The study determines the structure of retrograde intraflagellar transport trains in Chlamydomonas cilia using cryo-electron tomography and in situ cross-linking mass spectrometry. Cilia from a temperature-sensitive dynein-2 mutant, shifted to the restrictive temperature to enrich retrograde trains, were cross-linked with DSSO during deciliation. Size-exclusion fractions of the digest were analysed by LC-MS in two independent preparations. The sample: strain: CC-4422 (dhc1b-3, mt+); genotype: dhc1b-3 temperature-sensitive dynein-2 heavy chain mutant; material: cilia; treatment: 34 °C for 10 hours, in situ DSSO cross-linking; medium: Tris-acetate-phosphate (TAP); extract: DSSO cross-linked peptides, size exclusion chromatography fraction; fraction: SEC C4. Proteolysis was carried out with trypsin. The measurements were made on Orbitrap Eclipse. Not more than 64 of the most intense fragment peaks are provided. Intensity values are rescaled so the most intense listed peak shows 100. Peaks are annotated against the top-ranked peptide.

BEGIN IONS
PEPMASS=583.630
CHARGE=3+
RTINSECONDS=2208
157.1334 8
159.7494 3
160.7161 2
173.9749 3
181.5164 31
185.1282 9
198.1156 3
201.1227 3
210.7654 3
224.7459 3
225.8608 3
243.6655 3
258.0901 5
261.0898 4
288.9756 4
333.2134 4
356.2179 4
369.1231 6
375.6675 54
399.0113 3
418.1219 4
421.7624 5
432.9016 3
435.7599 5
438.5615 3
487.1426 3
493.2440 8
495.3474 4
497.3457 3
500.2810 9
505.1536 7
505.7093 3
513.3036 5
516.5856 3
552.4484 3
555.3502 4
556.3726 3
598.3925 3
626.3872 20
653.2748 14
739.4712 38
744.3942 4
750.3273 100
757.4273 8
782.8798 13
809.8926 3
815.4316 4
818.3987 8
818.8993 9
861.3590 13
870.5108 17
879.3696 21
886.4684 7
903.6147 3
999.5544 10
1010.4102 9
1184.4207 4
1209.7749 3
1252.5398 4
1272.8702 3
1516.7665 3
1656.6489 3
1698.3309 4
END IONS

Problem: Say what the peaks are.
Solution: a2 at 157.1334, b2 at 185.1282, internal PC(+57.02) at 258.0901, internal ME at 261.0898, y3 at 333.2134, internal LEI at 356.2179, y6 2+ at 375.6675, internal PC(+57.02)C(+57.02) at 418.1219, b8 2+ at 435.7599, y4 at 493.2440, b5 at 497.3457, b9 2+ at 500.2810, internal PC(+57.02)C(+57.02)S at 505.1536, y8 2+ at 505.7093, a6 at 598.3925, b6 at 626.3872, y5 at 653.2748, b7 at 739.4712, y6 at 750.3273, y13 2+ at 782.8798, y14-NH3 2+ at 809.8926, y14 2+ at 818.3987, y14 2+ iso1 at 818.8993, y7-H2O at 861.3590, b8 at 870.5108, y7 at 879.3696, b9 at 999.5544, y8 at 1010.4102, y10 at 1252.5398

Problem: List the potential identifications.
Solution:
1. IAAKLEIMEPC(+57.02)C(+57.02)SVK [99%]

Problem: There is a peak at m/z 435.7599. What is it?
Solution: Peak at m/z 435.7599, assigned b8 2+: the first 8 residues (IAAKLEIM), charge 2+.